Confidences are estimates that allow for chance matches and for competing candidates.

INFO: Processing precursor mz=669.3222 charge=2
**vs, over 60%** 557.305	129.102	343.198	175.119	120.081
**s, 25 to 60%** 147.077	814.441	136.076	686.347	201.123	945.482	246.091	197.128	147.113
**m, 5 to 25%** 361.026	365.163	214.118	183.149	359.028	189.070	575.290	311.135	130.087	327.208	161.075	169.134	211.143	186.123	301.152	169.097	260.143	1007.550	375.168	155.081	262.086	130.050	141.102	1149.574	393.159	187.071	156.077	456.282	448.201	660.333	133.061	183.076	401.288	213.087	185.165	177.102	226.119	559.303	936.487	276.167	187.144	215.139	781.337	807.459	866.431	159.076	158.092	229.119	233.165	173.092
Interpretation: GMGFMKEPGVER (prob. 0.99)
Chemical formula: C57H92N16O17S2
Explained intensity: 36%
Backbone bonds with an ion: 7 of 11
Protein's organism: Mus musculus
Precursor neutral mass: 1336.630 Da
Termini: one end was not made by the enzyme
Residues whose order the peaks leave open: G1-M2, P8-E11
Peak assignments: {"imm F": 120.081, "y1-NH3": 158.092, "a2": 161.075, "y1": 175.119, "b2": 189.070, "b3": 246.091, "a4": 365.163, "b4": 393.159, "y5": 557.305, "y10²⁺": 575.290, "y6": 686.347, "b7": 781.337, "y7": 814.441, "y8": 945.482, "y10": 1149.574}

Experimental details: Taxonomy: Mus musculus. The sample: material: kidney mitochondrial membranes; genotype: wild type; health: healthy; time: age 4-5 weeks. Cleaved with trypsin. How were the spectra acquired? On Q Exactive HF, using HCD.